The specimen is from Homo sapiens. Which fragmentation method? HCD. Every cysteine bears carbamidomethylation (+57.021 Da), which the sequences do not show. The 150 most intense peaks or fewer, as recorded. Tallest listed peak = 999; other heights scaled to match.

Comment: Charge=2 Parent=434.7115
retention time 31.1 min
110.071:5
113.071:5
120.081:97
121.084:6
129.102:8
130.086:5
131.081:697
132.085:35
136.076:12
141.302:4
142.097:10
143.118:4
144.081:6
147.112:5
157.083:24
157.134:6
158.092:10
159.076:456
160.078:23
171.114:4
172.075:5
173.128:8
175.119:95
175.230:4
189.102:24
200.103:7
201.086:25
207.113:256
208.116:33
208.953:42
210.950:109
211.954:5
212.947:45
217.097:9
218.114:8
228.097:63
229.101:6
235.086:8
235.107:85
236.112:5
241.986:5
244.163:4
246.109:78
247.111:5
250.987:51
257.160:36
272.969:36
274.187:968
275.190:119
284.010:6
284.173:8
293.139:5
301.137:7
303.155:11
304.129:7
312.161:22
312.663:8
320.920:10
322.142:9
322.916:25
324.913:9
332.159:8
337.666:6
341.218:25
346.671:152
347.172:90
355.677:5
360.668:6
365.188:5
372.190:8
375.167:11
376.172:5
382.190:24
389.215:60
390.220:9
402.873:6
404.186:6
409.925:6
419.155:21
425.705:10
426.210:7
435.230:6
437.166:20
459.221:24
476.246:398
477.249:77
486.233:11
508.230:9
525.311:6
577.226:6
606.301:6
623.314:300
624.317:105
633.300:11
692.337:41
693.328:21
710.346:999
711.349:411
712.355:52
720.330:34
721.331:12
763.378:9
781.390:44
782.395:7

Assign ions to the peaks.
[(120.081, "imm. F"), (121.084, "imm. F M+1"), (131.081, "a2"), (132.085, "a2 M+1"), (158.092, "y1-NH3"), (159.076, "b2"), (160.078, "b2 M+1"), (175.119, "y1"), (207.113, "internal-SF-CO"), (208.116, "internal-SF-CO M+1"), (217.097, "internal-SF-H2O"), (218.114, "a3"), (228.097, "b3-H2O"), (229.101, "b3-H2O M+1"), (235.107, "internal-SF"), (236.112, "internal-SF M+1"), (246.109, "b3"), (247.111, "b3 M+1"), (257.160, "y2-NH3"), (274.187, "y2"), (275.190, "y2 M+1"), (303.155, "y5-H2O 2+"), (304.129, "internal-SFS-H2O"), (312.161, "y5 2+"), (312.663, "y5 2+ M+1"), (322.142, "internal-SFS"), (346.671, "y6-H2O 2+"), (347.172, "y6-H2O 2+ M+1"), (355.677, "y6 2+"), (372.190, "y3-NH3"), (375.167, "b4-H2O"), (376.172, "b4-H2O M+1"), (382.190, "y7-H2O 2+"), (389.215, "y3"), (390.220, "y3 M+1"), (425.705, "prec-H2O 2+"), (426.210, "prec-H2O 2+ M+1"), (437.166, "internal-SFSD"), (459.221, "y4-NH3"), (476.246, "y4"), (477.249, "y4 M+1"), (577.226, "b6-H2O"), (623.314, "y5"), (624.317, "y5 M+1"), (692.337, "y6-H2O"), (710.346, "y6"), (711.349, "y6 M+1"), (712.355, "y6 M+2"), (763.378, "y7-H2O"), (781.390, "y7"), (782.395, "y7 M+1")]

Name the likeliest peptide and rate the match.
SASFSDVR [99%]

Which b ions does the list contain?
b2 and b3.